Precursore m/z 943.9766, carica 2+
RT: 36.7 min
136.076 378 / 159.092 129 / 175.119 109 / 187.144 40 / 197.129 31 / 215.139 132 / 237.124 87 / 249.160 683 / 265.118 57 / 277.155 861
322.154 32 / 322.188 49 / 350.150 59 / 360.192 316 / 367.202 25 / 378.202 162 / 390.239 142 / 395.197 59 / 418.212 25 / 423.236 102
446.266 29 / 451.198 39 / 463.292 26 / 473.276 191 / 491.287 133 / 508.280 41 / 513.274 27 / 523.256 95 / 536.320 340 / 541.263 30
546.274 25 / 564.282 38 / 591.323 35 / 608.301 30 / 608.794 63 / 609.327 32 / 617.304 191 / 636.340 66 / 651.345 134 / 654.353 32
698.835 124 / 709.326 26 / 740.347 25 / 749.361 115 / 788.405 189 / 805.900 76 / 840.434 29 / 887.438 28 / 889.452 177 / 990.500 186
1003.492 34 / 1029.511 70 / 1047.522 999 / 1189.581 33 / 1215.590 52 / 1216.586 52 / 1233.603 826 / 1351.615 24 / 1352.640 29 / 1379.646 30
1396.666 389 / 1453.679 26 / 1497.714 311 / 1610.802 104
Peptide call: LYLTYWGTTHDLTFR
Match probability: 99%
PTMs: none
Calculated mass: 1885.9363 Da
Share of listed intensity explained: 93%
Backbone bonds with an ion: 14 of 14
Protein's organism: Homo sapiens
Order not fixed by the main ion series: none
Identified fragments:
- y9, 1047.522
- b2, 277.155
- y10, 1233.603
- a2, 249.160
- y11, 1396.666
- immonium Y, 136.076
- y4, 536.320
- int YLT-H2O, 360.192
- y12, 1497.714
- y10++, 617.304
- b4-H2O, 473.276
- y6, 788.405
- y8, 990.500
- y7, 889.452
- int YLT, 378.202
- b3, 390.239
- y5, 651.345
- b4, 491.287
- int LT, 215.139
- immonium W, 159.092
- y11++, 698.835
- y12++, 749.361
- y1, 175.119
- y13, 1610.802
- y3, 423.236
- int TY-CO, 237.124
- y13++, 805.900
- y9-H2O, 1029.511
- b5-H2O, 636.340
- y10-NH3++, 608.794
- int YW, 350.150
- int TY, 265.118
- y10-NH3, 1216.586
- y10-H2O, 1215.590
- y2, 322.188
- int LT-CO, 187.144
- int TYW, 451.198
- int LTYW, 564.282
- int YW-CO, 322.154
- b5, 654.353
- int LT-H2O, 197.129
- y11-NH3, 1379.646
- int YLTY, 541.263
- y10-H2O++, 608.301
- b6, 840.434
- y14++, 887.438
- a4, 463.292

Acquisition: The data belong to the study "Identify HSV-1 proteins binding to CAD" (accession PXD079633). Origin (species): Homo sapiens. Anti-Flag or IgG agarose pull-down from HSV-1-infected HEK293T expressing Flag-CAD; on-bead DTT/IAA reduction-alkylation, trypsin digestion, C18 desalting; C18 PepMap nanoLC, Q Exactive positive mode, top-14 DDA; Proteome Discoverer SEQUEST with Minora label-free quantification. Conditions of this sample: strain: HEK293T; material: cell lysate; genotype: overexpression of Flag-tagged CAD; treatment: HSV-1 infection. Digestion enzyme: trypsin. Acquired on Q Exactive with HCD.